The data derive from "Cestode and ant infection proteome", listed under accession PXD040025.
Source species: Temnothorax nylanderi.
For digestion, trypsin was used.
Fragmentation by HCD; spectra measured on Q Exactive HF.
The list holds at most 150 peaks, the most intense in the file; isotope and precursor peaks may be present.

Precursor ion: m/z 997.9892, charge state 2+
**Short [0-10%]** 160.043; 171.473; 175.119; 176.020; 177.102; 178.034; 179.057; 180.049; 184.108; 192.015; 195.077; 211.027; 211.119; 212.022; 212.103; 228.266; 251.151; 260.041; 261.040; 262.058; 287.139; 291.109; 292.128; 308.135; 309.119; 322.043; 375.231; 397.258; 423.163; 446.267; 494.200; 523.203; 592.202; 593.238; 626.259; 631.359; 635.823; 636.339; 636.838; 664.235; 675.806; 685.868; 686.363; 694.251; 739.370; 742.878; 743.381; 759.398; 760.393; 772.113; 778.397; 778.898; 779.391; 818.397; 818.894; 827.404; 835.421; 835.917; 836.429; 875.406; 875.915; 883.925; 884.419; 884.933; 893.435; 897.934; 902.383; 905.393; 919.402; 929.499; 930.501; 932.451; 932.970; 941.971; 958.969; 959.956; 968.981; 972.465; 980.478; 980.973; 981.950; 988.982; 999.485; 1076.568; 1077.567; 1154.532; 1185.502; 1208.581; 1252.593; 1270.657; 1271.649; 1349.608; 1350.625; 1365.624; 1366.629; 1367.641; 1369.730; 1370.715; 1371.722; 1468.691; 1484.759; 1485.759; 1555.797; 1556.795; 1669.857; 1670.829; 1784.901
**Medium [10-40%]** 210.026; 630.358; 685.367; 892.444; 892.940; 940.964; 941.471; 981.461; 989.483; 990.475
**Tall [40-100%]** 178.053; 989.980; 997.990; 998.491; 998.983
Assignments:
- 175.119: y1 +R
- 375.231: y3 +SI
- 446.267: y4 +A
- 630.358: y6 +PS
- 759.398: y7 +E
- 929.499: y9 +GL
- 1076.568: y10 +F
- 1270.657: y11 +H(cam)
- 635.823: y11^2
- 1369.730: y12 +V
- 685.367: y12^2
- 1484.759: y13 +D
- 742.878: y13^2
- 1555.797: y14 +A
- 778.397: y14^2
- 1669.857: y15 +N
- 835.421: y15^2
- 892.444: y16^2 +N
- 940.964: y17^2 +P
- 212.103: b2 +NP
- 626.259: b6
- 919.402: b8 +VH(cam)
- 1365.624: b12
- 883.925: y16-NH3^2
- 932.451: y17-NH3^2
- 195.077: b2-NH3
- 308.135: b3-H2O
- 309.119: b3-NH3
- 423.163: b4-NH3
- 494.200: b5-NH3
- 902.383: b8-NH3
- 184.108: a2
- 988.982: precursor-H2O^2
- 989.483: precursor-NH3^2
- 997.990: precursor^2
- 631.359: y6+i
- 685.868: y12^2+i
- 743.381: y13^2+i
- 778.898: y14^2+i
- 835.917: y15^2+i
- 884.419: y16-NH3^2+i
- 892.940: y16^2+i
- 893.435: y16^2+2i
- 930.501: y9+i
- 941.471: y17^2+i
- 941.971: y17^2+2i
- 989.980: precursor-NH3^2+i
- 990.475: precursor-NH3^2+2i
- 998.491: precursor^2+i
- 1077.567: y10+i
- 1366.629: b12+i
- 1367.641: b12+2i
- 1485.759: y13+i
- 1556.795: y14+i
ID: NPNNADVH(cam)FGLEPSASIR
Match probability: 90%
PTMs: carbamidomethylation on H8
Calculated mass: 1993.9606 Da
Matched intensity: 63%
Bond coverage: 14 of 17
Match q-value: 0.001
Observed mass: 1993.964 Da
Stretches of unproven order: G10-L11, P13-S14, S16-I17